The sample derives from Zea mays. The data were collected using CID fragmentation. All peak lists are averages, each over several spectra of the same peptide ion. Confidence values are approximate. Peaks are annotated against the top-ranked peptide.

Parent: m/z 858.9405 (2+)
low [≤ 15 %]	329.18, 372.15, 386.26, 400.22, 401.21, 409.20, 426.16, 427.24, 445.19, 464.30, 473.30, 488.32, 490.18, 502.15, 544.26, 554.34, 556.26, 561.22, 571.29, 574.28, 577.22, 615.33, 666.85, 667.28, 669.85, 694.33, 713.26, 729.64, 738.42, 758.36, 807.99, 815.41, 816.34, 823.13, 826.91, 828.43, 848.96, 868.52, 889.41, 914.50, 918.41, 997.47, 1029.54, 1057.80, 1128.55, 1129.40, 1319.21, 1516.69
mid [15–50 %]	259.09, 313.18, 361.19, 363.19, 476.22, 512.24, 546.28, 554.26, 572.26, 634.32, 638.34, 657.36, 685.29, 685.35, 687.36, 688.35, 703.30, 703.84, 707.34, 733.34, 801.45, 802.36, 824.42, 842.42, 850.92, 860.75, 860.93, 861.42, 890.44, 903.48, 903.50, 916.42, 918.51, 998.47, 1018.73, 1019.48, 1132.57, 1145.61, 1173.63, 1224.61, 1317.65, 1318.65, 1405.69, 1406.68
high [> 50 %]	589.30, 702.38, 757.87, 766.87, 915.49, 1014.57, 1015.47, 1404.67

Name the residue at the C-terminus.
R, arginine.

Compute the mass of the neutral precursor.
Mass (neutral) 1715.866 Da, computed as (m/z − 1.00728) × 2.

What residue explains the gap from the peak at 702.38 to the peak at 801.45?
gap=99.07; residue=valine (V); residue mass=99.07

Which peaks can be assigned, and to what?
702.38 y5, 915.49 y7, 589.30 y4, 766.87 y13++, 757.87 y13-H2O++, 1015.47 b10, 1014.57 y8, 1404.67 y12, 476.22 y3, 313.18 b3, 1405.69 y12 iso1, 1318.65 y11 iso1, 1145.61 y9, 801.45 y6, 361.19 y2, 554.26 b6-H2O, 572.26 b6, 1317.65 y11, 802.36 b8, 1406.68 y12 iso2, 916.42 b9, 703.30 b7, 685.29 b7-H2O, 685.35 y5-NH3, 998.47 b10-NH3, 1224.61 b12-NH3, 400.22 b4, 758.36 y13-NH3++, 694.33 y12-NH3++, 544.26 a6, 329.18 LQS internal, 571.29 y4-H2O, 1128.55 b11, 997.47 b10-H2O

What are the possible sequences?
ALQSGDMVNVLLDWR (prob. 99%)

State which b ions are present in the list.
b3, b4, b6, b7, b8, b9, b10 and b11.

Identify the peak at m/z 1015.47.
The ion observed at m/z 1015.47 is b10. It represents the first 10 residues (ALQSGDMVNV), charge 1+.